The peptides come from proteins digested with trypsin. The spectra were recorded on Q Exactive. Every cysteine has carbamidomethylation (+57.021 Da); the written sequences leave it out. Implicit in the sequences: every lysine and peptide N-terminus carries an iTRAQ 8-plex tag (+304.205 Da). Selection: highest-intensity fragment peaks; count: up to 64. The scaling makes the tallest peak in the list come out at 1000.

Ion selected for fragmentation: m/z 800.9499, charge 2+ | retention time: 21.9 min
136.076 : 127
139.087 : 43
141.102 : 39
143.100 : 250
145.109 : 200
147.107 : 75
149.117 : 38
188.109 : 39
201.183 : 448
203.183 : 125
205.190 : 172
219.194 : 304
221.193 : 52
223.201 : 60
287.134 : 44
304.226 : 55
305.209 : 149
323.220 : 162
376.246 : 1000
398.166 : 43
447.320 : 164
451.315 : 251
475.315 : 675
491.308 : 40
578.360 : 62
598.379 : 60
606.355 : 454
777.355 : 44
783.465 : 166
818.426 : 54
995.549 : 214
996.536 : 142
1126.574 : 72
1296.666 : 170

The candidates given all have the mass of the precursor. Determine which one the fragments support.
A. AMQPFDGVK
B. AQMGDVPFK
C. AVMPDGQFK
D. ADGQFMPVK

Option C.

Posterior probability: 99%
Identified fragments:
451.315 → y1
598.379 → y2
783.465 → y4
995.549 → y6
1126.574 → y7
376.246 → b1
475.315 → b2
606.355 → b3
818.426 → b5
447.320 → a2
578.360 → a3
398.166 → int. PDGQ
305.209 → cleaved tag